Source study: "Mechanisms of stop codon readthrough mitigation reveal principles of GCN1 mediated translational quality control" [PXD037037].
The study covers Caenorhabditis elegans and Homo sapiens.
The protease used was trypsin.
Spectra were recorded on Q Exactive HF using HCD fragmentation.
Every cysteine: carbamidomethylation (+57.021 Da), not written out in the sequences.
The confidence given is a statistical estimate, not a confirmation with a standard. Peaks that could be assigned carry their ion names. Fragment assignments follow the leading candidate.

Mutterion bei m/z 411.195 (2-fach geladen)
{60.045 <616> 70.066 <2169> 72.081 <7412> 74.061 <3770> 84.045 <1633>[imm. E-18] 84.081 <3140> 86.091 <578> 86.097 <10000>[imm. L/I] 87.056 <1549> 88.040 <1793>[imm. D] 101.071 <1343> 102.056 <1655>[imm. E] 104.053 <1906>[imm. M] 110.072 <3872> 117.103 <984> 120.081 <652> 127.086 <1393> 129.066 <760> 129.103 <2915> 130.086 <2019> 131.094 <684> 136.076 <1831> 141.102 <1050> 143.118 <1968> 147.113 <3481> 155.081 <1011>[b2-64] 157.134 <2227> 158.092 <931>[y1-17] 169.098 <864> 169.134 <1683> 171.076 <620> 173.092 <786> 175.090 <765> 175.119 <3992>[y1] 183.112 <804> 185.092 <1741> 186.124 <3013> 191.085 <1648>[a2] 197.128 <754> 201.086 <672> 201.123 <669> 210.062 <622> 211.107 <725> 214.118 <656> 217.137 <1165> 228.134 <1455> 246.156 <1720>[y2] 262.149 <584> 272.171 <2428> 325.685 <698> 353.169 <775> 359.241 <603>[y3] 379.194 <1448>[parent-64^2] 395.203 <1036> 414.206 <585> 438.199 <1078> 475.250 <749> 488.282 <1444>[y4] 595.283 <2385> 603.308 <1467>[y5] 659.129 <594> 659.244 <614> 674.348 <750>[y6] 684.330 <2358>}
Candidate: M[+15.9949]ADELAR [weak]; alternatively M[+15.9949]ADEIAR [very weak]